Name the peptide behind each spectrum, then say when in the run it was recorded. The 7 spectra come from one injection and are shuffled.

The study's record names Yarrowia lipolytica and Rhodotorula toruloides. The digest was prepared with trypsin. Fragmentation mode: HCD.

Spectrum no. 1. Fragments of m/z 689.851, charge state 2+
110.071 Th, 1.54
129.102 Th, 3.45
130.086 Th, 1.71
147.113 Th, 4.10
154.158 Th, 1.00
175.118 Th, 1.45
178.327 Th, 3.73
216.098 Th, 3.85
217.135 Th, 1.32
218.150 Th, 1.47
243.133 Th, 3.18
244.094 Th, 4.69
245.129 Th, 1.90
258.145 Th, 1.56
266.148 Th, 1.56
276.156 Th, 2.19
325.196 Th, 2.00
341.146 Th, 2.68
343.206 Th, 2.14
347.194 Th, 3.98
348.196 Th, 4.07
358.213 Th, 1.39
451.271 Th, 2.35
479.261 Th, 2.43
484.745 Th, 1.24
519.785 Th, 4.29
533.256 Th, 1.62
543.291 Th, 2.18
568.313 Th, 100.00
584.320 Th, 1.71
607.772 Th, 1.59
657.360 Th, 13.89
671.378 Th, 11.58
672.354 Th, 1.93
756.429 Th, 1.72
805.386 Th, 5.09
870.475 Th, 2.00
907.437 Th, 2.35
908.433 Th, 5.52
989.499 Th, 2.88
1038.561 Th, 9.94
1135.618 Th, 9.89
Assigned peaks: 147.113 (y1 +K); 218.150 (y2 +A); 657.360 (y7); 756.429 (y8 +V); 870.475 (y9 +N); 1038.561 (y11 +PA); 519.785 (y11^2+); 1135.618 (y12 +P); 568.313 (y12^2+); 244.094 (b2 +NE); 341.146 (b3 +P); 129.102 (y1-H2O); 130.086 (y1-NH3); 216.098 (a2); 479.261 (int PPANV)
Best match: NEPPANVPGGDLAK - 0.99
Elution time: 38.0 minutes

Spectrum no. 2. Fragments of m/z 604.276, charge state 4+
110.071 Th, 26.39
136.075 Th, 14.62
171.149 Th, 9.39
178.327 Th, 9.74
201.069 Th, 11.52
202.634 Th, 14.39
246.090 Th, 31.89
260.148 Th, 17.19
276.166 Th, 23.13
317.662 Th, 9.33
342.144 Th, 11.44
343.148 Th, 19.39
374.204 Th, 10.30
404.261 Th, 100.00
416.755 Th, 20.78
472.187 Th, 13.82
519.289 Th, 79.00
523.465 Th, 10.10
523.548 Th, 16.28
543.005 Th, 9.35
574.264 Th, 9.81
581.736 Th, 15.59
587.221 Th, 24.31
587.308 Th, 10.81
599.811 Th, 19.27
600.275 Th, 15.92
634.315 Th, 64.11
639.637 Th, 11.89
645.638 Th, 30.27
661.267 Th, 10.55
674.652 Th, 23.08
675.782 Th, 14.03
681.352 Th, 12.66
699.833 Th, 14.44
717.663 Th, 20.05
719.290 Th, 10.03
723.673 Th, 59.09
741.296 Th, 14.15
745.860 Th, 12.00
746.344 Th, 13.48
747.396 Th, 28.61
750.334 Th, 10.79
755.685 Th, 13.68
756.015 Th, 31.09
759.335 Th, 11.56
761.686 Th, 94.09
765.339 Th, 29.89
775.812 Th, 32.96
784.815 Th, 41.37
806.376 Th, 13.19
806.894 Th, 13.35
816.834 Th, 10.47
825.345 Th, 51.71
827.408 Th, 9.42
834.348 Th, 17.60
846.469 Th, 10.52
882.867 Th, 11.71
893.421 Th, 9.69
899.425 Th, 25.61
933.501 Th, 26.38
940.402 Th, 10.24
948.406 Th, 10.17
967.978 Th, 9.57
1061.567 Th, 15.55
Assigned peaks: 404.261 (y3 +TRK); 202.634 (y3^2+); 519.289 (y4 +N(+0.98)); 260.148 (y4^2+); 634.315 (y5 +D); 317.662 (y5^2+); 747.396 (y6 +I); 374.204 (y6^2+); 846.469 (y7 +V); 933.501 (y8 +S); 1061.567 (y9 +Q); 599.811 (y10^2+ +H); 681.352 (y11^2+ +Y); 745.860 (y12^2+ +E); 899.425 (y15^2+ +GSY); 645.638 (y16^3+ +H); 674.652 (y17^3+ +S); 723.673 (y18^3+ +F); 543.005 (y18^4+); 761.686 (y19^3+ +N); 246.090 (b2 +MN); 741.296 (b12^2+); 784.815 (b13^2+ +S); 523.548 (b13^3+); 834.348 (b14^2+ +V); 948.406 (b16^2+ +ID); 775.812 (b13-H2O^2+); 825.345 (b14-H2O^2+); 110.071 (H immonium); 136.075 (Y immonium)
Best match: MNFSHGSYEYHQSVIDN(+0.98)TRK - 0.99
Elution time: 37.0 minutes

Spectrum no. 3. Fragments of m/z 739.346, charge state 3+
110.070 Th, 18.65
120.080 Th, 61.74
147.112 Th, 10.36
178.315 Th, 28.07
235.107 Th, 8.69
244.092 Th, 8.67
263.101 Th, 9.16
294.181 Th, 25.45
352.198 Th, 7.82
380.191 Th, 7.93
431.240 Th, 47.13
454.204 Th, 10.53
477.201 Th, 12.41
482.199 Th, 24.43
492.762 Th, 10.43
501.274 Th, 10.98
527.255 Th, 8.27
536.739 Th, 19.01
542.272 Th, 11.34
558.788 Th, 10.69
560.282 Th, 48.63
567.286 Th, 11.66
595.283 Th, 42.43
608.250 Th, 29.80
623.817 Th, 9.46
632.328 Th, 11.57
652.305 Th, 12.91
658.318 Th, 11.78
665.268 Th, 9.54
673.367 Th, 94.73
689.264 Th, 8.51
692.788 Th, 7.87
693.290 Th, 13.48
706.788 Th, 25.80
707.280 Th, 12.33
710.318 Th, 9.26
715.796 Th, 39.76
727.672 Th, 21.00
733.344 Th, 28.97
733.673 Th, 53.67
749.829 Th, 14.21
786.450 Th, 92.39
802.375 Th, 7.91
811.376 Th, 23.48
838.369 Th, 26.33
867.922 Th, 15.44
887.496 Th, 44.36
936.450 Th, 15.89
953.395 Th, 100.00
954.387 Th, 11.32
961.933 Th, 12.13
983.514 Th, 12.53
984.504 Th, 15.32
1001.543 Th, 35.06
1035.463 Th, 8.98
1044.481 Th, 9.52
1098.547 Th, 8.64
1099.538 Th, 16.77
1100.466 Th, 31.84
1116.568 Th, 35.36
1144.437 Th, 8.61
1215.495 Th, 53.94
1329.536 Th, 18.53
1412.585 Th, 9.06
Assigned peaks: 147.112 (y1 +K); 294.181 (y2 +F); 431.240 (y3 +H); 560.282 (y4 +E); 673.367 (y5 +L); 786.450 (y6 +L); 887.496 (y7 +T); 1001.543 (y8 +N); 501.274 (y8^2+); 1116.568 (y9 +D); 558.788 (y9^2+); 632.328 (y10^2+ +F); 811.376 (y14^2+); 867.922 (y15^2+ +L); 936.450 (y16^2+ +H); 658.318 (y17^3+ +T); 1044.481 (y18^2+ +D); 244.092 (b3 +AGD); 482.199 (b5 +TH); 595.283 (b6 +L); 652.305 (b7 +G); 838.369 (b9 +GE); 953.395 (b10 +D); 477.201 (b10^2+); 1100.466 (b11 +F); 1215.495 (b12 +D); 608.250 (b12^2+); 1329.536 (b13 +N); 665.268 (b13^2+); 715.796 (b14^2+ +T); 961.933 (b18^2+); 1035.463 (b19^2+ +F); 542.272 (y4-H2O); 492.762 (y8-NH3^2+); 1099.538 (y9-NH3); 802.375 (y14-H2O^2+); 706.788 (b14-H2O^2+); 707.280 (b14-NH3^2+); 454.204 (a5); 567.286 (a6); 733.344 (parent-H2O^3+); 733.673 (parent-NH3^3+); 235.107 (int DF-CO); 263.101 (int DF); 352.198 (int THL); 380.191 (int LEH); 110.070 (H immonium); 120.080 (F immonium)
Best match: AGDTHLGGEDFDNTLLEHFK - 0.99
Elution time: 67.3 minutes

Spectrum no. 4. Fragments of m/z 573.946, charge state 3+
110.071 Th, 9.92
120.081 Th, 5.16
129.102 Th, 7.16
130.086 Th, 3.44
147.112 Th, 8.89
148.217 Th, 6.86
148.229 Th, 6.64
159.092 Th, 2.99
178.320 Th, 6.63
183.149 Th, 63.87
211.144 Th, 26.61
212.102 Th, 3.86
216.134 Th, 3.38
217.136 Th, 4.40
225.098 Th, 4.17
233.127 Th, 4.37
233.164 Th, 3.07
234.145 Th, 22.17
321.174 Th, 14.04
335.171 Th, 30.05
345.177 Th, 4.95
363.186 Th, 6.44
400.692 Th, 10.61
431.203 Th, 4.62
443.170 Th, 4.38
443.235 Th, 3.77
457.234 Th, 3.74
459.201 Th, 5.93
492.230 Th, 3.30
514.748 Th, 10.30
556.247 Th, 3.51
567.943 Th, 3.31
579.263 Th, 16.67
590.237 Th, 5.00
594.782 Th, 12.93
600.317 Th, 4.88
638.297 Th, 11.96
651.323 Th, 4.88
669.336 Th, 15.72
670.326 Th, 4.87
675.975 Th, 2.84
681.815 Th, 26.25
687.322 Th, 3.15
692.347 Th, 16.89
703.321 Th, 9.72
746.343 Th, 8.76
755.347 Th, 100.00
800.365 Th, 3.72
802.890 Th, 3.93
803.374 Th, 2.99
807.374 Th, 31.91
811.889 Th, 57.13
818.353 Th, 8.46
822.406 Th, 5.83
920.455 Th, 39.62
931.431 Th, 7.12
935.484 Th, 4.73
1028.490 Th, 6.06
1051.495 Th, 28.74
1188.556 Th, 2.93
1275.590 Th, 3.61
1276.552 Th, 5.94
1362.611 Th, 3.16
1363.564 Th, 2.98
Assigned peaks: 147.112 (y1 +K); 234.145 (y2 +S); 363.186 (y3 +E); 492.230 (y4 +E); 579.263 (y5 +S); 692.347 (y6 +L); 807.374 (y7 +D); 920.455 (y8 +L); 1051.495 (y9 +M); 1188.556 (y10 +H); 594.782 (y10^2+); 1275.590 (y11 +S); 638.297 (y11^2+); 1362.611 (y12 +S); 681.815 (y12^2+); 755.347 (y13^2+ +F); 811.889 (y14^2+ +L); 211.144 (b2 +PL); 669.336 (b6); 335.171 (b6^2+); 400.692 (b7^2+ +M); 457.234 (b8^2+ +L); 1028.490 (b9 +D); 514.748 (b9^2+); 129.102 (y1-H2O); 130.086 (y1-NH3); 216.134 (y2-H2O); 345.177 (y3-H2O); 746.343 (y13-H2O^2+); 802.890 (y14-H2O^2+); 803.374 (y14-NH3^2+); 651.323 (b6-H2O); 670.326 (b12-H2O^2+); 183.149 (a2); 567.943 (parent-H2O^3+); 225.098 (int SH); 443.170 (int SSHM); 459.201 (int FSSH); 110.071 (H immonium); 120.081 (F immonium)
Best match: PLFSSHMLDLSEESK - 0.99
Elution time: 67.6 minutes

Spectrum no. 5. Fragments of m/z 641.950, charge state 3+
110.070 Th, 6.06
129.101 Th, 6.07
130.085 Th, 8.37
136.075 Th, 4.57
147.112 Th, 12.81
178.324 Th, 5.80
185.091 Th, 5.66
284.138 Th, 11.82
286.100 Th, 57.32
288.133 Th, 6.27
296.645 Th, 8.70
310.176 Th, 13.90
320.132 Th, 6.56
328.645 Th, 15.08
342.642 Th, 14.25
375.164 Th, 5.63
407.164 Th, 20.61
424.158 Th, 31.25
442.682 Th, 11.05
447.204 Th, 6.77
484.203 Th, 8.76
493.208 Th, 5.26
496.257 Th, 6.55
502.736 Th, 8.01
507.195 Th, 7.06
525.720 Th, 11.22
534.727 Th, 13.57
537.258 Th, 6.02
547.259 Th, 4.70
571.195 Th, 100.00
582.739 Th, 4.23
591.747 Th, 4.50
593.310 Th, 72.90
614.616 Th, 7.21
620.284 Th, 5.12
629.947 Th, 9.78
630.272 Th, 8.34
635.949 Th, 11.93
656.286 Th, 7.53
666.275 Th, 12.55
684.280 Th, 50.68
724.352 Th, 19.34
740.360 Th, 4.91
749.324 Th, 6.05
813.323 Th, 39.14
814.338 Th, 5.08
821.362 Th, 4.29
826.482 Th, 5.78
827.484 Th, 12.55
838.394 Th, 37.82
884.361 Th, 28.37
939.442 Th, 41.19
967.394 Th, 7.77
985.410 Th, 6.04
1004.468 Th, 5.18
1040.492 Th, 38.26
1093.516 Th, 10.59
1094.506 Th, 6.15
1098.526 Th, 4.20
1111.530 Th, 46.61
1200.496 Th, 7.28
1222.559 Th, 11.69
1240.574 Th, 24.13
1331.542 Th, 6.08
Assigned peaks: 147.112 (y1 +K); 310.176 (y2 +Y); 496.257 (y3 +W); 593.310 (y4 +P); 724.352 (y5 +M); 838.394 (y6 +N); 939.442 (y7 +T); 1040.492 (y8 +T); 1111.530 (y9 +A); 1240.574 (y10 +E); 424.158 (b4); 571.195 (b5 +M(+15.99)); 286.100 (b5^2+); 684.280 (b6 +I); 342.642 (b6^2+); 813.323 (b7 +E); 407.164 (b7^2+); 884.361 (b8 +A); 442.682 (b8^2+); 985.410 (b9 +T); 493.208 (b9^2+); 1200.496 (b11 +TN); 1331.542 (b12 +M); 666.275 (b12^2+); 129.101 (y1-H2O); 130.085 (y1-NH3); 821.362 (y6-NH3); 1093.516 (y9-H2O); 1094.506 (y9-NH3); 547.259 (y9-H2O^2+); 1222.559 (y10-H2O); 507.195 (b5-CH4SO); 620.284 (b6-CH4SO); 749.324 (b7-CH4SO); 967.394 (b9-H2O); 484.203 (b9-H2O^2+); 534.727 (b10-H2O^2+); 591.747 (b11-H2O^2+); 656.286 (a6); 635.949 (parent-H2O^3+); 284.138 (int PW); 447.204 (int PWY); 110.070 (H immonium); 136.075 (Y immonium)
Best match: HGDNM(+15.99)IEATTNMPWYK - 0.98
Elution time: 52.8 minutes

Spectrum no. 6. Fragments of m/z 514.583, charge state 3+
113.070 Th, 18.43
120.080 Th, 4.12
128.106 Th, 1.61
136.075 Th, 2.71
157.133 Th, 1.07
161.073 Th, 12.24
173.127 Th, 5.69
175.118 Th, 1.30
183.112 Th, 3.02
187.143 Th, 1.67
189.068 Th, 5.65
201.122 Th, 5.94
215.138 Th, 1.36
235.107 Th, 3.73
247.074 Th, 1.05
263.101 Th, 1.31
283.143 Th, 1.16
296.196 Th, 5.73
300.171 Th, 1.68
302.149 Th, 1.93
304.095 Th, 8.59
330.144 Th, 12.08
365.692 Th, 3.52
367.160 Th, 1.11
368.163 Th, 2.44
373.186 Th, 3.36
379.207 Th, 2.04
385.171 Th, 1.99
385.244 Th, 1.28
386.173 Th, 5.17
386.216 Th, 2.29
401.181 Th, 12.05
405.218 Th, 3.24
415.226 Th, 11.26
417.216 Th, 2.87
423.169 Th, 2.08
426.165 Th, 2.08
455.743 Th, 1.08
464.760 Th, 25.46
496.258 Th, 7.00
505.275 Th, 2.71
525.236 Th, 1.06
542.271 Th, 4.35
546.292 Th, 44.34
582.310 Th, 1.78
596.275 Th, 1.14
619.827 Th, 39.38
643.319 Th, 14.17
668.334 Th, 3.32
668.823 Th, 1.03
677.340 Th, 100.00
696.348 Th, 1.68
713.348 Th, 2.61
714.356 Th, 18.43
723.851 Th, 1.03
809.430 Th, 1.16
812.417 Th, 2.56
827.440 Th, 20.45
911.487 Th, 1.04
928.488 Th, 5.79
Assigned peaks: 175.118 (y1 +R); 386.216 (y4 +PGG); 300.171 (y6^2+ +GR); 365.692 (y7^2+ +M); 415.226 (y8^2+ +V); 464.760 (y9^2+ +V); 546.292 (y10^2+ +Y); 619.827 (y11^2+ +F); 677.340 (y12^2+ +D); 189.068 (b2 +GM); 304.095 (b3 +D); 582.310 (y6-NH3); 713.348 (y7-NH3); 812.417 (y8-NH3); 911.487 (y9-NH3); 668.334 (y12-H2O^2+); 668.823 (y12-NH3^2+); 161.073 (a2); 235.107 (int DF-CO); 247.074 (int MD); 263.101 (int DF); 426.165 (int DFY); 525.236 (int DFYV); 120.080 (F immonium); 136.075 (Y immonium)
Best match: GMDFYVVMGRPGGR - 0.99
Elution time: 62.1 minutes

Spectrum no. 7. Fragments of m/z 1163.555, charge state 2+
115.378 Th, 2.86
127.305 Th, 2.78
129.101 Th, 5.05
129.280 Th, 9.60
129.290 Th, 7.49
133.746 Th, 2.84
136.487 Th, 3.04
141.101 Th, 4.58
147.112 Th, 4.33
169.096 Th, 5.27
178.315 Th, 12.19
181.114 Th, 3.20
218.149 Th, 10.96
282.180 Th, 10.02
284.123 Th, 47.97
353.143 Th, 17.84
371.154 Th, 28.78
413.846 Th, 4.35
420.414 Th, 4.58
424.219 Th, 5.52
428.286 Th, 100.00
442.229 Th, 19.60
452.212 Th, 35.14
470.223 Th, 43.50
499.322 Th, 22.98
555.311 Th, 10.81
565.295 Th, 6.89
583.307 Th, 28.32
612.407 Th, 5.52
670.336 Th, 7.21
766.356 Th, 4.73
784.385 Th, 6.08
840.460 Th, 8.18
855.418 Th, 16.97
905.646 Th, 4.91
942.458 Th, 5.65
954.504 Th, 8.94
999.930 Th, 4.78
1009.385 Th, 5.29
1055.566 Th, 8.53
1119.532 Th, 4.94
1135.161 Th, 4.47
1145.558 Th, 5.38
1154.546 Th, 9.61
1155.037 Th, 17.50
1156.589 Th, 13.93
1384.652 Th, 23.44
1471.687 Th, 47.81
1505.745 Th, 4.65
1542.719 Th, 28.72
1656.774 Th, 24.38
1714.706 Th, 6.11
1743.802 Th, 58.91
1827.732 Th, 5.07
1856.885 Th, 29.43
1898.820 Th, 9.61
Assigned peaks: 147.112 (y1 +K); 218.149 (y2 +A); 428.286 (y4 +PL); 499.322 (y5 +A); 612.407 (y6 +L); 840.460 (y7 +C(+125.05)); 954.504 (y8 +N); 1156.589 (y10 +TT); 1384.652 (y11 +C(+125.05)); 1471.687 (y12 +S); 1542.719 (y13 +A); 1656.774 (y14 +N); 1743.802 (y15 +S); 1856.885 (y16 +I); 169.096 (b2 +PA); 284.123 (b3 +D); 371.154 (b4 +S); 470.223 (b5 +V); 583.307 (b6 +I); 670.336 (b7 +S); 784.385 (b8 +N); 855.418 (b9 +A); 942.458 (b10 +S); 1714.706 (b15); 1898.820 (b17 +LA); 129.101 (y1-H2O); 353.143 (b4-H2O); 452.212 (b5-H2O); 565.295 (b6-H2O); 141.101 (a2); 442.229 (a5); 555.311 (a6); 1154.546 (parent-H2O^2+); 1155.037 (parent-NH3^2+); 282.180 (int LAP)
Best match: PADSVISNASC(+125.05)TTNC(+125.05)LAPLAK - 0.99
Elution time: 79.6 minutes